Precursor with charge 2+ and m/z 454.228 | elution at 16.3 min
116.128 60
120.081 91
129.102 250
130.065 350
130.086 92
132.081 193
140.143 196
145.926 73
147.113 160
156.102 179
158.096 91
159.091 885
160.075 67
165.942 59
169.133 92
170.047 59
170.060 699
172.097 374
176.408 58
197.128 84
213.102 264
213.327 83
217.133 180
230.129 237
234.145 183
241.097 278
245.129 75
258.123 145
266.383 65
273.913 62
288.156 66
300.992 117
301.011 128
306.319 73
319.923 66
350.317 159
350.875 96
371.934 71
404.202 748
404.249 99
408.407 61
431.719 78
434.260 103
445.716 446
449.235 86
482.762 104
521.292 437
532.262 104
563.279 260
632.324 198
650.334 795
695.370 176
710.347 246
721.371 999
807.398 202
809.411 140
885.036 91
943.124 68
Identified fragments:
ion	m/z
y1	147.113
y2	234.145
y3	434.260
y4	521.292
y5	650.334
y6	721.371
b2	258.123
y1-H2O	129.102
y1-NH3	130.086
y5-H2O	632.324
a2	230.129
precursor-NH3++	445.716
imm W	159.091
Peptide call: WAESK[Lactyl]SK (90%)
Chemical formula: C40H62N10O14
Calculated monoisotopic mass: 906.4447 Da
Bond coverage: 6 of 6
Protein match: glutathione transferase (LOC113203382, A0A6J1S3R3)
Observed mass: 906.441 Da

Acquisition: The analysed material came from Frankliniella sp. BIOUG14947-G11. The sample: material: whole insect; extract: anti-lactyllysine immunoaffinity enrichment. The digestion used trypsin. Spectra from Q Exactive HF, fragmentation method HCD.